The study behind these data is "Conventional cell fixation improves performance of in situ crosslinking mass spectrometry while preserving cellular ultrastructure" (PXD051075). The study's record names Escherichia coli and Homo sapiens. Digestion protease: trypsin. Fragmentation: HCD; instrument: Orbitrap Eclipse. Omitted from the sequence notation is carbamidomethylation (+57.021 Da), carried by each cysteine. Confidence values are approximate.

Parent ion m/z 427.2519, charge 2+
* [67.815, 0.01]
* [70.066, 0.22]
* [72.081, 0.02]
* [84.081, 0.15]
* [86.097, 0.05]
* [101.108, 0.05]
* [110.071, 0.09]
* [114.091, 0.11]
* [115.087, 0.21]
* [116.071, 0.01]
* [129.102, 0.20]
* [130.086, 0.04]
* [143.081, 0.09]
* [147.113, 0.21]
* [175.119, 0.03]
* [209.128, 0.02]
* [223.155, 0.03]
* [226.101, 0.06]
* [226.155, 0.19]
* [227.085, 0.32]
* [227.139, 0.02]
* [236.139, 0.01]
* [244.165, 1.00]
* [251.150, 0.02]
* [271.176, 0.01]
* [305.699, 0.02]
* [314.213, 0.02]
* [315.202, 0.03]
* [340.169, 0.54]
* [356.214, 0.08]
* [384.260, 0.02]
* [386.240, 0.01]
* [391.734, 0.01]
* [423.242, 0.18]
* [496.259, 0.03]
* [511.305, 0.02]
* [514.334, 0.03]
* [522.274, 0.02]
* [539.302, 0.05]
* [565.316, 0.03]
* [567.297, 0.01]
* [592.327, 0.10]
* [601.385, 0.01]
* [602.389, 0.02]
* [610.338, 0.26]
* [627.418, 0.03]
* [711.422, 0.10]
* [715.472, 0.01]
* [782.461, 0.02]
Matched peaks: y1 at 147.113, y2 at 244.165, b5 at 610.338, y1-H2O at 129.102, y1-NH3 at 130.086, y2-H2O at 226.155, y2-NH3 at 227.139, b5-H2O at 592.327, imm(P) at 70.066, imm(V) at 72.081, imm(K-NH3) at 84.081, imm(L/I) at 86.097, imm(K) at 101.108, imm(H) at 110.071
Putative peptide: IIM(+15.99)VHPK
Posterior probability: 85%
Alternatives: something else (15%)
PTMs: oxidation on M3 | Molecular formula: C39H68N10O9S | Calculated mass: 852.4891 Da | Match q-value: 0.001 | From protein: Type 2 DNA topoisomerase 6 subunit B-like (TOP6BL, Q8N6T0) | Residues: 67-73 | Measured neutral mass: 852.489 Da